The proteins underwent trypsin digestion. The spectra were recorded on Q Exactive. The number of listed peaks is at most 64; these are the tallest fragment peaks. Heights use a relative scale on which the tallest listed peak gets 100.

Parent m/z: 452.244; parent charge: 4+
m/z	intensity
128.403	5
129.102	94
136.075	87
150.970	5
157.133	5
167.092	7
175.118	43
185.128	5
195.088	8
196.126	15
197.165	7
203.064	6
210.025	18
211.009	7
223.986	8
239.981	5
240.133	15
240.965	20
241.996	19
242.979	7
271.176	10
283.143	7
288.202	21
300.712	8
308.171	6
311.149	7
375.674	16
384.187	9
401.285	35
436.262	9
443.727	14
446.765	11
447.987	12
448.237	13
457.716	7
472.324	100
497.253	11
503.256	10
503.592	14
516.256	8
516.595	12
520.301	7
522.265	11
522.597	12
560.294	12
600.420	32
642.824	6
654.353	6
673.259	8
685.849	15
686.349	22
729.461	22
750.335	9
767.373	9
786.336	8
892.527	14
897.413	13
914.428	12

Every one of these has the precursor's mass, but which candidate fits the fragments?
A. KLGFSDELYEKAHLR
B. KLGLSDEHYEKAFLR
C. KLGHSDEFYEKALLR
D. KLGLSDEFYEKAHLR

C

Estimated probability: 99%
Peak labels:
136.075 → Y immonium
157.133 → AL-CO internal
167.092 → GH-CO internal
175.118 → y1
185.128 → AL internal
195.088 → GH internal
203.064 → SD internal
271.176 → y2-NH3
288.202 → y2
300.712 → y5 2+
308.171 → LGH internal
311.149 → b6-NH3 2+
375.674 → b7-NH3 2+
384.187 → b7 2+
401.285 → y3
436.262 → b4
446.765 → y7 2+
447.987 → precursor-NH3 4+
448.237 → precursor-NH3 4+ iso1
457.716 → b8 2+
472.324 → y4
503.256 → y12 3+
503.592 → y12 3+ iso1
520.301 → y8 2+
522.265 → y13 3+
522.597 → y13 3+ iso1
600.420 → y5
685.849 → y11 2+
686.349 → y11 2+ iso1
729.461 → y6
750.335 → b7-NH3
767.373 → b7
892.527 → y7
897.413 → b8-NH3
914.428 → b8